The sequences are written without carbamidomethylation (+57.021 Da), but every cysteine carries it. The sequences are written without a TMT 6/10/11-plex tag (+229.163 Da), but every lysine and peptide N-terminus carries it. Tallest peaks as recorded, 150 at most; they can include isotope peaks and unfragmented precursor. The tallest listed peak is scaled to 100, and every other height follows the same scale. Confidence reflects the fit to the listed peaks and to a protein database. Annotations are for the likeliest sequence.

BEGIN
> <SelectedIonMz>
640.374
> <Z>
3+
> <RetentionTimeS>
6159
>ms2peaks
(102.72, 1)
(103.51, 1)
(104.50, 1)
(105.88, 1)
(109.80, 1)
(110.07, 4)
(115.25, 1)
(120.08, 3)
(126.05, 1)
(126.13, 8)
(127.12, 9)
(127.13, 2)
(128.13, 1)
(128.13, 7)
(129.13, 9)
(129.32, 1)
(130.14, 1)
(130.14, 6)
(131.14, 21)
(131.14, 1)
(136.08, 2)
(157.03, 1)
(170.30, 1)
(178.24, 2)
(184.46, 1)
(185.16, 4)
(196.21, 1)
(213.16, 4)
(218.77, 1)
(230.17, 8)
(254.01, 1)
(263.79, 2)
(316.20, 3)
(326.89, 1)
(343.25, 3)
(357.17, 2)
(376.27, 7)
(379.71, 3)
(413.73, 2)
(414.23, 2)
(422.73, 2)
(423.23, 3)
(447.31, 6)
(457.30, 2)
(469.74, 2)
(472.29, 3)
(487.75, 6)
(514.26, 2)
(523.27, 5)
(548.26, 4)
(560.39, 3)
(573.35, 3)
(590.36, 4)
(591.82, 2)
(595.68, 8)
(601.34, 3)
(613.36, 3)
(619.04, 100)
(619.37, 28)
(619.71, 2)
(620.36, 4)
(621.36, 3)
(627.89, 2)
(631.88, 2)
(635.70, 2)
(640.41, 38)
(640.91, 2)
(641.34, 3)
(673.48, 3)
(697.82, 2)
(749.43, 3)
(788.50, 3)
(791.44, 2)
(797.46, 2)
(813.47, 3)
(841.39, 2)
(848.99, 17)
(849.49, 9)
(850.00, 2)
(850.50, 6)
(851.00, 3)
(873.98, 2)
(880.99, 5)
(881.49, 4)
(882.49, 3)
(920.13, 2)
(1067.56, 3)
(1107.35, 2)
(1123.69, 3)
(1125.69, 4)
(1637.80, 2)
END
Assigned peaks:
  376.27 y1 +K
  447.31 y2 +A
  560.39 y3 +L
  673.48 y4 +I
  788.50 y5 +D
  343.25 b1 +L
  472.29 b2 +E
  601.34 b3 +E
  797.46 b5-CH4SO
  573.35 a3
  619.04 precursor-CH4SO^3
  230.17 whole tag
  126.13 reporter ion
  127.12 reporter ion
  127.13 reporter ion
  128.13 reporter ion
  128.13 reporter ion
  129.13 reporter ion
  130.14 reporter ion
  130.14 reporter ion
  131.14 reporter ion
  131.14 reporter ion
  619.37 precursor-CH4SO^3 M+1
  619.71 precursor-CH4SO^3 M+2
Leading candidate: LEEM[+15.9949]LNRDILAK
Estimated confidence: 0.90
Monoisotopic mass: 1918.0963 Da; Protein match: Serpin domain-containing protein (SERPINA4, A0ABI7Y024); Location: 354-365

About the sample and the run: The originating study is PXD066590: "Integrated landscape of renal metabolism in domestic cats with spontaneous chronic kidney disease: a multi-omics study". Sample source (organism): Felis catus. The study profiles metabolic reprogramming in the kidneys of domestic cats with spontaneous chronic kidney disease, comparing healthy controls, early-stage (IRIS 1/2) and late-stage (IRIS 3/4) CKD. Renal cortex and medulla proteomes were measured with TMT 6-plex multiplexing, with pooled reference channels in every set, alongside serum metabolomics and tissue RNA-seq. The sample: material: kidney medulla. The protein sample was treated with trypsin for digestion. Instrument of acquisition: Orbitrap Fusion Lumos.